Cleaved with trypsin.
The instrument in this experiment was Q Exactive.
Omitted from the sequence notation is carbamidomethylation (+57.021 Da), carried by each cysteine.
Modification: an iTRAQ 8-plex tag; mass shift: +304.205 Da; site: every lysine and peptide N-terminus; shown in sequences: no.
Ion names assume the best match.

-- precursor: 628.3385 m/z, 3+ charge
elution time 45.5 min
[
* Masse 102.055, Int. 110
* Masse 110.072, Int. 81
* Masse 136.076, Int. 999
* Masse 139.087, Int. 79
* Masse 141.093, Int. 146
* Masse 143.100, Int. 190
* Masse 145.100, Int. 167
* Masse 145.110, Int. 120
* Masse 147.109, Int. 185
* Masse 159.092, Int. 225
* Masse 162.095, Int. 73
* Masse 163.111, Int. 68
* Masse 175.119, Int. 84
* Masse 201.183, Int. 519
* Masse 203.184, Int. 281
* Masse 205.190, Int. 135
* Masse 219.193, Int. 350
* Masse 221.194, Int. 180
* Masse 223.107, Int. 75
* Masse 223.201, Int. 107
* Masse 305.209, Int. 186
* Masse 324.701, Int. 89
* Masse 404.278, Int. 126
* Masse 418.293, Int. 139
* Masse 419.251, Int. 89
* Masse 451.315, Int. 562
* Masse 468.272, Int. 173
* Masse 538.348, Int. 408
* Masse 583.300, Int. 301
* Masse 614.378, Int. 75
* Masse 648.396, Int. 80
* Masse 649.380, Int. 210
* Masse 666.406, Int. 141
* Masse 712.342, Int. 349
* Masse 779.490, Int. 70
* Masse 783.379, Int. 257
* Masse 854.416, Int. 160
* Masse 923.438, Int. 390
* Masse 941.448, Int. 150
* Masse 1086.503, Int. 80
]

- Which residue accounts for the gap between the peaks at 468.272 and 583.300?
  The gap equals 115.028 and corresponds to aspartate (D), which has a residue mass of 115.027.

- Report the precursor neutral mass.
  Neutral mass = 3 × (m/z − 1.00728) = 1881.994 Da.

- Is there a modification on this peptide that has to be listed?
  None to report.

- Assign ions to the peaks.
  451.32  y1 +K
538.35  y2 +S
666.41  y3 +Q
779.49  y4 +I
468.27  b1 +Y
583.30  b2 +D
712.34  b3 +E
783.38  b4 +A
854.42  b5 +A
941.45  b6 +S
648.40  y3-H2O
649.38  y3-NH3
324.70  y3-H2O(2+)
923.44  b6-H2O
1086.50  b7-H2O
102.06  immonium E
136.08  immonium Y
305.21  cleaved tag

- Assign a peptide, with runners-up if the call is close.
  YDEAASYIQSK
Probability: 99%

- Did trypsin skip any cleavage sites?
  Missed sites: 0.